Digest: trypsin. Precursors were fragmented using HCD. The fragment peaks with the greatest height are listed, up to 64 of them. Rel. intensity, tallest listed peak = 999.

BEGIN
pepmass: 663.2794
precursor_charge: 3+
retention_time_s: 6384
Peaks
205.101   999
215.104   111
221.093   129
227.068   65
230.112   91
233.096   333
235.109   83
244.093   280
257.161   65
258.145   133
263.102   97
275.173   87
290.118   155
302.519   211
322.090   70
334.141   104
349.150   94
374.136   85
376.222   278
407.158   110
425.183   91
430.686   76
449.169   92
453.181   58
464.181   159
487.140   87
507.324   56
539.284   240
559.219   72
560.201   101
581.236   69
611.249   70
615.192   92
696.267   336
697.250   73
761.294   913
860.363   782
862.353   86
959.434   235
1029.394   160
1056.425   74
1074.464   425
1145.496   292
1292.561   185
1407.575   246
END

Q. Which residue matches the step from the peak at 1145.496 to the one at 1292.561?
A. The peaks are 147.065 apart, matching phenylalanine (F) with residue mass 147.068.

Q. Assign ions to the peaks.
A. 275.173: y2 +QK, 376.222: y3 +T, 539.284: y4 +Y, 761.294: y5 +C[+119.0041], 860.363: y6 +V, 430.686: y6++, 959.434: y7 +V, 1074.464: y8 +D, 1145.496: y9 +A, 1292.561: y10 +F, 1407.575: y11 +D, 233.096: b2 +TM, 290.118: b3 +G, 453.181: b4 +Y, 581.236: b5 +Q, 696.267: b6 +D, 1029.394: b9 +FAD, 257.161: y2-H2O, 258.145: y2-NH3, 205.101: a2, 425.183: a4, 215.104: DV internal, 221.093: GY internal, 230.112: TQ internal, 235.109: DF-CO internal, 244.093: QD internal, 263.102: DF internal, 322.090: VC[+119.0041] internal, 334.141: DFA internal, 349.150: GYQ internal, 407.158: YQD internal, 449.169: DFAD internal, 464.181: GYQD internal, 615.192: C[+119.0041]YTQ internal

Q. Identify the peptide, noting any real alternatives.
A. TMGYQDFADVVC[+119.0041]YTQK
Chance of being right: 90%

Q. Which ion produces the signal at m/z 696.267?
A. The ion at m/z 696.267 is b6, corresponding to the first 6 residues (TMGYQD), charge 1+.